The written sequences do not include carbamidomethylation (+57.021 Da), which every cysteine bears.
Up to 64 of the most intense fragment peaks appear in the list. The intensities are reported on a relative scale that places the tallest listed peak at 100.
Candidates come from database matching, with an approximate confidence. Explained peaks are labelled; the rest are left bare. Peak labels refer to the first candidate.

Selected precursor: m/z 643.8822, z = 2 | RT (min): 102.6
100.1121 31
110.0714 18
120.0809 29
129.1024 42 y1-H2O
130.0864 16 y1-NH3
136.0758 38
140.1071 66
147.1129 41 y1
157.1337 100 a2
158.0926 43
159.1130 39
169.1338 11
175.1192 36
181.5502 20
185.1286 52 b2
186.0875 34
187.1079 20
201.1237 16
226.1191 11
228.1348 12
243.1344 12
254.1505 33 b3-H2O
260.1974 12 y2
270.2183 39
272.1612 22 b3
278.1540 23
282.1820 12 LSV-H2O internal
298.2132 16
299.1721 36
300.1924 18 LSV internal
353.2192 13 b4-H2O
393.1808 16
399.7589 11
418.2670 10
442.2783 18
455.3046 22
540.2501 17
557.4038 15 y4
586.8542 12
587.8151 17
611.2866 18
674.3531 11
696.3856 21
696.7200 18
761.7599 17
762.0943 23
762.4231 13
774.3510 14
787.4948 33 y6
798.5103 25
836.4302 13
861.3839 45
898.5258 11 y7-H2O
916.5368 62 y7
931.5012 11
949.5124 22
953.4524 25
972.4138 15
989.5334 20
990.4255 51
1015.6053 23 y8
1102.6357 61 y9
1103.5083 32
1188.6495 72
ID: ALSVETEK[+56.0262]LLK
Confidence: 90%
Modifications: propionylation on K8
Chemical formula: C58H103N13O19
Mass error: +0.4 ppm
Share of listed intensity explained: 33%
Cleavages seen: 7 of 10
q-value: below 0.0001
Observed mass: 1285.750 Da

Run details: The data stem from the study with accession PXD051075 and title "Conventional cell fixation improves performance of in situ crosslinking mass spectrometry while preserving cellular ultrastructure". The study's record names Escherichia coli and Homo sapiens. Recorded for this sample: strain: A549; material: cells; treatment: no fixation; dose: 1 mM labeling reagent; time: 30 min labeling; medium: Ham's F-12K with 10% FBS. Digestion enzyme: trypsin. Peptides were fragmented with HCD and the spectra were recorded on Orbitrap Eclipse.